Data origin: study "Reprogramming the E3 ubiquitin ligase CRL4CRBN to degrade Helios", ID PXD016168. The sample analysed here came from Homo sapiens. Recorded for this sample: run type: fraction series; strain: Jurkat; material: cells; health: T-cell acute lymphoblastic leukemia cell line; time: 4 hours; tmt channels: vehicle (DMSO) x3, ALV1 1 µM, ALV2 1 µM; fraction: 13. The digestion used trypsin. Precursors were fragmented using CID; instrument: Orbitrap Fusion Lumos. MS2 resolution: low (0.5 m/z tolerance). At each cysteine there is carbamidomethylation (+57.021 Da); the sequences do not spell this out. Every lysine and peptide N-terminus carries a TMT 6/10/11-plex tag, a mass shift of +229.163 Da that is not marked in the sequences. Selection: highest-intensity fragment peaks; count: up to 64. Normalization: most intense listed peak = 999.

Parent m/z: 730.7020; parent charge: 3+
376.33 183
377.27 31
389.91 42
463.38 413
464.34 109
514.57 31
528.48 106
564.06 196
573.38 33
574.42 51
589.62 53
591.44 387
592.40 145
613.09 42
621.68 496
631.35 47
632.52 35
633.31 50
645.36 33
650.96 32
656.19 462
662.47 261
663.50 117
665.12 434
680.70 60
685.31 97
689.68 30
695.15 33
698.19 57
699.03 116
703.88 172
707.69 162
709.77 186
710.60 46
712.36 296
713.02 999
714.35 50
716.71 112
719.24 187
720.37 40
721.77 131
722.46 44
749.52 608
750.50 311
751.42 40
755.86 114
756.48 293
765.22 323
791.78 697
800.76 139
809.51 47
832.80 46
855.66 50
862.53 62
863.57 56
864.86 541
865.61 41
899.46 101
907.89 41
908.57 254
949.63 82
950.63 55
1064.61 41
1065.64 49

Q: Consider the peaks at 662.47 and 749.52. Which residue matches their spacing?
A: The difference is 87.05, which corresponds to serine (S), residue mass 87.03.

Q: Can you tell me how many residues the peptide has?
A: Number of residues: 15.

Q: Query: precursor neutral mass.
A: M = (m/z − 1.00728) × 3 = 2189.084 Da.

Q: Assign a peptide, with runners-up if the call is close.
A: {"TYHM(+15.99)YNADSISAQSK": "high"}

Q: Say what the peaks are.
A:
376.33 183 y1
377.27 31 y1 13C
389.91 42 none
463.38 413 y2
464.34 109 y2 13C
514.57 31 none
528.48 106 b6^2
564.06 196 b7^2
573.38 33 y3-H2O
574.42 51 y3-NH3
589.62 53 none
591.44 387 y3
592.40 145 y3 13C
613.09 42 none
621.68 496 b8^2
631.35 47 b3
632.52 35 none
633.31 50 none
645.36 33 none
650.96 32 none
656.19 462 none
662.47 261 y4
663.50 117 y4 13C
665.12 434 b9^2
680.70 60 none
685.31 97 none
689.68 30 none
695.15 33 none
698.19 57 none
699.03 116 none
703.88 172 none
707.69 162 none
709.77 186 none
710.60 46 none
712.36 296 b10-H2O^2
713.02 999 none
714.35 50 none
716.71 112 none
719.24 187 none
720.37 40 none
721.77 131 b10^2
722.46 44 none
749.52 608 y5
750.50 311 y5 13C
751.42 40 none
755.86 114 b11-H2O^2
756.48 293 none
765.22 323 b11^2
791.78 697 none
800.76 139 b12^2
809.51 47 none
832.80 46 none
855.66 50 none
862.53 62 y6
863.57 56 none
864.86 541 b13^2
865.61 41 none
899.46 101 none
907.89 41 b14^2
908.57 254 none
949.63 82 y7
950.63 55 y7 13C
1064.61 41 y8
1065.64 49 none

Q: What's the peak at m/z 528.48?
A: m/z 528.48 represents b6^2, namely the first 6 residues (TYHMYN), charge 2+.

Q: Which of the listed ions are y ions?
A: y1, y2, y3, y4, y5, y6, y7 and y8.

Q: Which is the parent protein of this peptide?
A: SLIT-ROBO Rho GTPase-activating protein 2 (SRGAP2, O75044), residues 166 to 180; number of other genes with the same peptide: 2.